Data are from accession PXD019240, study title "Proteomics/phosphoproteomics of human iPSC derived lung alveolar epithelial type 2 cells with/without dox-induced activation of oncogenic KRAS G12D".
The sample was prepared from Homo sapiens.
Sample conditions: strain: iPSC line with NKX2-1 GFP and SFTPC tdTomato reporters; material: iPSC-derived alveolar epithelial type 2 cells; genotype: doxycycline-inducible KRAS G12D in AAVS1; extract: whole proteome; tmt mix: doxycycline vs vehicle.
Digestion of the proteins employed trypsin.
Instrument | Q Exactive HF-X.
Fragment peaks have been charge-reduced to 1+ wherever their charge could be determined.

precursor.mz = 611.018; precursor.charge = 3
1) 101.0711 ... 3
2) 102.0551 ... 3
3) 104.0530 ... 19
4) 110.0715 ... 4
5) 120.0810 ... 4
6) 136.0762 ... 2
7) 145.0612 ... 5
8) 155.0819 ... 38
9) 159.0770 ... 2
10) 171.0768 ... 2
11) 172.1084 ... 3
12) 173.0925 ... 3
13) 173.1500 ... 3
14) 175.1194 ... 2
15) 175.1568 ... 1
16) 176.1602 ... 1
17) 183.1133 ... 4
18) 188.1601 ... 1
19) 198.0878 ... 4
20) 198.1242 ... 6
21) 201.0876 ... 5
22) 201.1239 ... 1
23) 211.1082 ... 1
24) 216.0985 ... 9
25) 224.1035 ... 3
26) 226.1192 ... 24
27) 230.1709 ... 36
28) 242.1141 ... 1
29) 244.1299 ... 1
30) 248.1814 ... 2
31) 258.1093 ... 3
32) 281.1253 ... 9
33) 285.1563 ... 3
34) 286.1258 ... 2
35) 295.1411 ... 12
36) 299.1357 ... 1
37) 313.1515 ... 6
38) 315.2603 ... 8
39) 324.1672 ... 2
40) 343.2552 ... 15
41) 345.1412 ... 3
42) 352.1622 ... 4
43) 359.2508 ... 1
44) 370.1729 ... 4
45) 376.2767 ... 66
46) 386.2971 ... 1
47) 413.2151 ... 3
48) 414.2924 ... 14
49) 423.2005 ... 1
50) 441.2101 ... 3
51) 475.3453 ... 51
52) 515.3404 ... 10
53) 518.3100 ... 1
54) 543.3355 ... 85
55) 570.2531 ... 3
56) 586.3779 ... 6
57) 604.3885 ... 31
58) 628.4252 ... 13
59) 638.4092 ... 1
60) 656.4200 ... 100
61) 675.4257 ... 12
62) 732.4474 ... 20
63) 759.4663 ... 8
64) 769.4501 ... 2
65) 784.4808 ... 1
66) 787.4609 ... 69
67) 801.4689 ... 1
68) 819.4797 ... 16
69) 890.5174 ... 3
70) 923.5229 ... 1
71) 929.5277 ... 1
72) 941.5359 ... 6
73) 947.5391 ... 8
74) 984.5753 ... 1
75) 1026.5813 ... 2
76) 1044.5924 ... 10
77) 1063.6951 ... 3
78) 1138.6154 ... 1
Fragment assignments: 376.2767 y(1) +K[TMT6plex], 475.3453 y(2) +V, 604.3885 y(3) +E, 675.4257 y(4) +A, 732.4474 y(5) +G, 819.4797 y(6) +S, 890.5174 y(7) +A, 947.5391 y(8) +G, 1044.5924 y(9) +P, 343.2552 b(1) +[TMT6plex]-I, 414.2924 b(2) +A, 543.3355 b(3) +E, 656.4200 b(4) +L, 787.4609 b(5) +M, 941.5359 b(7) +PG, 359.2508 y(1)-NH3, 586.3779 y(3)-H2O, 801.4689 y(6)-H2O, 929.5277 y(8)-H2O, 1026.5813 y(9)-H2O, 638.4092 b(4)-H2O, 769.4501 b(5)-H2O, 923.5229 b(7)-H2O, 1138.6154 b(10)-H2O, 315.2603 a(1), 386.2971 a(2), 515.3404 a(3), 628.4252 a(4), 759.4663 a(5), 145.0612 internal-SG, 155.0819 internal-PG, 159.0770 internal-AS, 173.0925 internal-AE-CO, 198.0878 internal-GAS-H2O, 201.0876 internal-AE, 216.0985 internal-GAS, 226.1192 internal-PGA, 258.1093 internal-GAE, 313.1515 internal-PGAS, 345.1412 internal-SGAE, 370.1729 internal-PGASG, 441.2101 internal-PGASGA, 102.0551 immonium E, 104.0530 immonium M, 230.1709 cleaved tag
Best match: [TMT6plex]-IAELMPGASGAEVK[TMT6plex], 0.99
Formula: C75[13C]8H141N17[15N]2O24S | Monoisotopic mass: 1830.0327 Da | Share of listed intensity explained: 89% | Bond coverage: 13 of 13 | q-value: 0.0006 | Protein's organism: Homo sapiens | Observed mass: 1830.032 Da